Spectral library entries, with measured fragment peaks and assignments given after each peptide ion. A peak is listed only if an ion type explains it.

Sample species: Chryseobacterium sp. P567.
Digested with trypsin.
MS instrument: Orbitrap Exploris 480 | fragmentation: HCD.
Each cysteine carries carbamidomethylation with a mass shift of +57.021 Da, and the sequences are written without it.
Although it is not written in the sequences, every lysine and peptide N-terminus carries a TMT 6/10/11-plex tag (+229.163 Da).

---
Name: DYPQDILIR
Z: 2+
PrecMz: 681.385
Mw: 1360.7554
mz_values: [112.087,136.076,158.092,175.119,199.180,226.119,227.175,230.170,271.176,288.203,341.146,345.197,384.261,401.287,427.759,454.230,480.266,504.210,508.260,514.371,567.313,605.314,629.397,672.376,733.371,757.457,848.397,854.508,961.482,1017.572,1046.565,1074.567,1187.641]
intensity_values: [312,375,674,6019,658,513,636,2895,1445,593,1163,5412,596,534,258,492,1880,339,4265,7394,466,318,424,530,818,319,10000,3649,2978,6067,256,2290,782]
label: ["R-17 immonium","Y immonium","y_1-17","y_1","internal IL-28","internal PQ","internal IL","intact tag","y_2-17","y_2","internal PQD","b_1","y_3-17","y_3","y_7(2+)","internal PQDI","a_2","internal YPQD","b_2","y_4","internal PQDIL","b_3","y_5","p-18(2+)","b_4","y_6","b_5","y_7","b_6","y_8","a_7","b_7","b_8"]
ID confidence: 0.99

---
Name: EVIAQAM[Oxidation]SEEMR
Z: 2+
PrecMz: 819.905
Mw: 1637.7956
mz_values: [158.092,175.119,230.170,289.133,306.159,331.218,359.213,430.286,435.202,458.281,543.370,564.244,571.364,642.402,651.277,734.311,742.466,770.460,787.904,805.351,810.896,813.503,841.496,924.537,933.408,1004.445,1068.444,1117.530,1140.607,1181.525,1216.597,1269.652]
intensity_values: [155,557,643,160,801,403,1094,359,269,946,202,162,781,560,210,147,184,560,10000,237,130,108,479,207,245,667,121,533,138,131,587,306]
label: ["y_1-17","y_1","intact tag","y_2-17","y_2","a_1","b_1","a_2","y_3","b_2","a_3","y_4","b_3","b_4","y_5","y_6-64","a_5","b_5","p-64(2+)","y_7-64","p-18(2+)","a_6","b_6","b_7-64","y_8-64","y_9-64","y_9","y_10-64","b_9-64","y_10","y_11-64","b_10-64"]
ID confidence: 0.99

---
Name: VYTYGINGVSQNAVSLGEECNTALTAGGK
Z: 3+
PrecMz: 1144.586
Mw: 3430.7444
mz_values: [186.087,187.071,216.097,230.169,275.081,301.243,316.113,329.238,330.140,358.118,376.129,376.275,401.179,433.297,490.318,492.301,561.355,593.350,662.402,738.402,756.412,775.486,813.432,846.521,898.518,926.516,947.572,1061.609,1221.644,1266.653,1350.688,1462.713,1536.752,1649.833,1736.867]
intensity_values: [641,641,1523,2541,679,479,631,1391,774,470,471,1451,1397,2553,8311,1540,6900,2264,10000,788,3174,5907,5388,3225,1448,7765,1596,1652,1833,627,1258,439,2696,438,1108]
label: ["internal NA","internal GE","internal SQ","intact tag","internal CN","a_1","internal GEE","b_1","internal SQN","internal CNT-18","internal CNT","y_1","internal SQNA","y_2","y_3","b_2","y_4","b_3","y_5","b_4-18","b_4","y_6","b_5","y_7","a_6","b_6","y_8","y_9","y_10","b_10-17","y_11","y_12-17","y_13","y_14","y_15"]
ID confidence: 0.99